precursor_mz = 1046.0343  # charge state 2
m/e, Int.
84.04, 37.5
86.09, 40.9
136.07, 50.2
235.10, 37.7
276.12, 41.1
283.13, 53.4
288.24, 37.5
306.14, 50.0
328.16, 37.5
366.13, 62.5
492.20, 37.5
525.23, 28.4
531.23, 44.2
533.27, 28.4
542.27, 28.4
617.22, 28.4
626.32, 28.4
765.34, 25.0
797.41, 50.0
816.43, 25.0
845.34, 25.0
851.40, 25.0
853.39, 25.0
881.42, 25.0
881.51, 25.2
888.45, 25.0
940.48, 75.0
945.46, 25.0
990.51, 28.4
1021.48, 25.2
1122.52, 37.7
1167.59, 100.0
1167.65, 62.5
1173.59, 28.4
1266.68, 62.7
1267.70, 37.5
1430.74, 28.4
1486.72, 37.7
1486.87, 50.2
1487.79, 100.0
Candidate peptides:
  SFADALGYVNLPLTFFC(+57.02)R | good, 90%
Theoretical neutral mass: 2090.0295 Da
Precursor mass error: +11.7 ppm
Taxon: Homo sapiens
Precursor neutral mass: 2090.054 Da
Residues the ladder does not order: S1-A3, D4-A5, G7-Y8, N10-L11, P12-R18
Labelled peaks: immonium Y = 136.07, b3+ = 306.14, b5+ = 492.20, y7+ = 940.48, b10-NH3+ = 1021.48, y9+ = 1167.59, y10+ = 1266.68, y12+ = 1486.72

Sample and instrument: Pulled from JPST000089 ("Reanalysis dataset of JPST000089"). Sample from Homo sapiens. Peptides were identified with three search engines combined by a search-engine-independent score at 1% false discovery rate. Runs appear to be repeated analyses of one cell line without experimental groups. The sample: strain: TIG-120; material: dermal fibroblast cells. Digestion enzyme: trypsin. Instrument of acquisition: TripleTOF 5600.